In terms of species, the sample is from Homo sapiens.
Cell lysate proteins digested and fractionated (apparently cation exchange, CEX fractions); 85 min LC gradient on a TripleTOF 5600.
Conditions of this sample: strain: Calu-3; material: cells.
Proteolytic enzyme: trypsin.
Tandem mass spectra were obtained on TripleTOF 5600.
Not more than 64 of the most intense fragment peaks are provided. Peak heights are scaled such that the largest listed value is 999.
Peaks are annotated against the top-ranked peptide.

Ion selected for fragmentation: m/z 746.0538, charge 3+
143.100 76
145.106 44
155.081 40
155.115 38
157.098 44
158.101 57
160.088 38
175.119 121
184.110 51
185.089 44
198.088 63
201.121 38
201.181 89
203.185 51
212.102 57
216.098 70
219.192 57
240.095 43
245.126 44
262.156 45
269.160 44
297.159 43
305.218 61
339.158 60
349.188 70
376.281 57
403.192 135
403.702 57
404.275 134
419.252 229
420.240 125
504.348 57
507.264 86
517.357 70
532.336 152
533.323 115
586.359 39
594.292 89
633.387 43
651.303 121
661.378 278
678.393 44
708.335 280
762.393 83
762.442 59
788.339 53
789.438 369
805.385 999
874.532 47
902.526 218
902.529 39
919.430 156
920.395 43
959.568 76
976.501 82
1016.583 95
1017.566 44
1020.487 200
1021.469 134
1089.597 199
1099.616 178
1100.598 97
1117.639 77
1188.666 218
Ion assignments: 155.081 is internal PG | 175.119 is y1 | 184.110 is internal NP-CO | 198.088 is internal TN-H2O | 212.102 is internal NP | 216.098 is internal TN | 245.126 is y2-NH3 | 262.156 is y2 | 349.188 is y3 | 403.192 is y9^2 | 419.252 is b1 | 504.348 is a2 | 532.336 is b2 | 594.292 is y6 | 633.387 is a3 | 651.303 is y7 | 661.378 is b3 | 708.335 is y8 | 788.339 is y9-NH3 | 789.438 is b4 | 805.385 is y9 | 874.532 is a5 | 902.526 is b5 | 919.430 is y10 | 1016.583 is b7 | 1020.487 is y11 | 1099.616 is b8-H2O | 1100.598 is b8-NH3
Possible sequences:
  [iTRAQ8plex]-NLEQLGGTVTNPGGSGTSSR [secure]
Modifications: an iTRAQ 8-plex tag on the N-terminus
Chemical formula: C84[13C]7H154N29[15N]O35
Error: -0.1 ppm
Bonds covered: 15 of 19
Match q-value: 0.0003